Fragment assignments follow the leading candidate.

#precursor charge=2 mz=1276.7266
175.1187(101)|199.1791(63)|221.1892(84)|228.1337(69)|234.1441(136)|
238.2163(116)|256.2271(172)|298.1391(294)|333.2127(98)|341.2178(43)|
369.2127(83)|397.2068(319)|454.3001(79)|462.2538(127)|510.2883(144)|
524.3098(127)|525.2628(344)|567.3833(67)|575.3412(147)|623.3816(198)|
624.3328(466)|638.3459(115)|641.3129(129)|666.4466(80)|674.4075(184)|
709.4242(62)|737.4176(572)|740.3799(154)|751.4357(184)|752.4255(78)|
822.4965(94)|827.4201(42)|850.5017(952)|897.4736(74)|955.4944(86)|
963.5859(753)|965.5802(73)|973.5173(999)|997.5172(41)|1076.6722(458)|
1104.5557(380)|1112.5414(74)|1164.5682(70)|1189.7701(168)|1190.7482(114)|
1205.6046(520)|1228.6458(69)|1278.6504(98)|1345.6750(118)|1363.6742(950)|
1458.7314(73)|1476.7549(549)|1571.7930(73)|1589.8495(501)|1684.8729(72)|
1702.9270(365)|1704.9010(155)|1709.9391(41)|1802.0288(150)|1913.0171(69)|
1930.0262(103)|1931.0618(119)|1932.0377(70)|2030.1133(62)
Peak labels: 234.1441 is y2, 333.2127 is y3, 462.2538 is y4, 575.3412 is y5, 674.4075 is y6, 973.5173 is y9, 1104.5557 is y10, 1205.6046 is y11, 1363.6742 is y13, 1476.7549 is y14, 1589.8495 is y15, 1702.9270 is y16, 1930.0262 is y18, 524.3098 is b5, 623.3816 is b6, 751.4357 is b7, 850.5017 is b8, 963.5859 is b9, 1076.6722 is b10, 1189.7701 is b11, 955.4944 is y9-H2O, 1345.6750 is y13-H2O, 1458.7314 is y14-H2O, 1913.0171 is y18-NH3, 199.1791 is a2, 228.1337 is int. VQ, 298.1391 is int. PAE, 341.2178 is int. QVI, 397.2068 is int. PAEV, 454.3001 is int. QVIL, 525.2628 is int. PAEVQ, 624.3328 is int. PAEVQV, 641.3129 is int. PSDVLE
Call: LLPAEVQVILLSATMPSDVLEVSK - probable
Chemical formula: C115H198N26O36S
Calculated monoisotopic mass: 2551.4183 Da
Error: +8.0 ppm
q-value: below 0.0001
Stretches of unproven order: L1-E5, S12-A13, P16-D18, S23-K24

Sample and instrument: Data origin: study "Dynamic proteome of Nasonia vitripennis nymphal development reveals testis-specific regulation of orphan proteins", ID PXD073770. The origin of the sample is Nasonia vitripennis. Proteolytic enzyme: trypsin. The data come from Q Exactive HF.